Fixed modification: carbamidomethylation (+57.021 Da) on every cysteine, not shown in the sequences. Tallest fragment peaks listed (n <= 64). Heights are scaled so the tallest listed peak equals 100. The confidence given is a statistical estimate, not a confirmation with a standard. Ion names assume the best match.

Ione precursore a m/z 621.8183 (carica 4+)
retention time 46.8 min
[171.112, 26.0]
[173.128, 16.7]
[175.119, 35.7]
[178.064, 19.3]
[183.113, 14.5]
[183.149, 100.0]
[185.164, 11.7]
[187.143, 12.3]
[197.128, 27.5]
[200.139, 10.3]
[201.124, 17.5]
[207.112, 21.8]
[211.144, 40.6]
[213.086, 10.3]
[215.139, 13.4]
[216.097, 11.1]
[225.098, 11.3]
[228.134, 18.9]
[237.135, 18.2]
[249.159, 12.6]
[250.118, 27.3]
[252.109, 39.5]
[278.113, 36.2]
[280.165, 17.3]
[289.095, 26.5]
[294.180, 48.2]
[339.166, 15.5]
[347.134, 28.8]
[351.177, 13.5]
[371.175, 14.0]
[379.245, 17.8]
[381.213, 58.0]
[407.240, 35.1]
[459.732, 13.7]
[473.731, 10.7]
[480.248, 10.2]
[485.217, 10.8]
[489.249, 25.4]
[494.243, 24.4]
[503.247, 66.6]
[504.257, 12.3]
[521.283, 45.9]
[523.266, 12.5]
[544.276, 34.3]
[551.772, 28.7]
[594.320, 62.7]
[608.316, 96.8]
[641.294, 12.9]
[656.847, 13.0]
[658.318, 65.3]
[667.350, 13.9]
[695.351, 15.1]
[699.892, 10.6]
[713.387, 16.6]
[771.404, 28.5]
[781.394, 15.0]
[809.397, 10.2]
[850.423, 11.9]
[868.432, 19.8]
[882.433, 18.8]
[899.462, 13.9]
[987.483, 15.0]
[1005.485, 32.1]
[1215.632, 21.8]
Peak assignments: 294.180 (y2 +FK), 381.213 (y3 +S), 544.276 (y4 +Y), 658.318 (y5 +N), 771.404 (y6 +I), 899.462 (y7 +Q), 171.112 (b2 +VA), 407.240 (b4 +VH), 521.283 (b5 +N), 781.394 (b7 +PY), 868.432 (b8 +S), 1005.485 (b9 +H), 503.247 (b9²⁺), 551.772 (b10²⁺ +P), 1215.632 (b11 +L), 608.316 (b11²⁺), 656.847 (b12²⁺ +P), 713.387 (b13²⁺ +I), 641.294 (y5-NH3), 882.433 (y7-NH3), 504.257 (b5-NH3), 850.423 (b8-H2O), 987.483 (b9-H2O), 494.243 (b9-H2O²⁺), 379.245 (a4), 183.149 (int. PL-CO), 200.139 (int. IN-CO), 211.144 (int. PL), 225.098 (int. SH), 228.134 (int. IN), 237.135 (int. VH), 250.118 (int. NY-CO), 252.109 (int. HN), 278.113 (int. NY), 289.095 (int. CQ), 351.177 (int. VHN), 371.175 (int. PIC), 485.217 (int. PYSH), 695.351 (int. PYSHPL)
Sequence: VAVHNPYSHPLPICQINYSFK - 99%
Calculated monoisotopic mass: 2483.2420 Da; Precursor mass error: +0.8 ppm; Matched intensity: 72%; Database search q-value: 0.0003; Measured neutral mass: 2483.244 Da; Order taken from the database: V1-A2, V3-H4, P6-Y7, F20-K21

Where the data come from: The proteins underwent trypsin digestion. The peptide ions were fragmented by HCD.